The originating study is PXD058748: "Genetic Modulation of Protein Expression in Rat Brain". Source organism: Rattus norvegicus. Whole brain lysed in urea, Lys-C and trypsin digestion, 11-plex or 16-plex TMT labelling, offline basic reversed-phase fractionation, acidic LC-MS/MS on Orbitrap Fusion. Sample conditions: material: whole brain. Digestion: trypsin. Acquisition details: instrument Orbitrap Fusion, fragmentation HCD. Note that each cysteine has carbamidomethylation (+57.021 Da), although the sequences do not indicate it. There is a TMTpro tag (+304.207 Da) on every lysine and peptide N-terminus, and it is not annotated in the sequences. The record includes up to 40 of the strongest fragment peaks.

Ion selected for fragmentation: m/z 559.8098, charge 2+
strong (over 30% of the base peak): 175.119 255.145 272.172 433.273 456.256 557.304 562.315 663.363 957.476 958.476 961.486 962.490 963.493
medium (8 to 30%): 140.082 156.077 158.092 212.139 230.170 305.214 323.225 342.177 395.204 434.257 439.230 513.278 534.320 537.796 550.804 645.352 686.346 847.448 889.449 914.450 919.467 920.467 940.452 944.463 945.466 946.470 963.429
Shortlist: {"QETPSPR": "99%"}
Modified residues: only the fixed ones; Calculated monoisotopic mass: 1117.6052 Da; Precursor mass error: -0.2 ppm; Bond coverage: 5 of 6; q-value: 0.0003; From protein: Similar to RalBP1 associated Eps domain containing protein 2 (RalBP1-interacting protein 2) (Predicted) (Reps2, A6K2P2); Residues: 170-176; Organism: Rattus norvegicus; Residues whose order the peaks leave open: P4-S5
Fragment ions: y1-NH3 at 158.092; y1 at 175.119; y2-NH3 at 255.145; y2 at 272.172; tag ion at 305.214; y3-NH3 at 342.177; b1 at 433.273; y4-NH3 at 439.230; y4 at 456.256; a2 at 534.320; prec-H2O²⁺ at 550.804; y5 at 557.304; b2 at 562.315; b3-H2O at 645.352; b3 at 663.363; y6 at 686.346; b5 at 847.448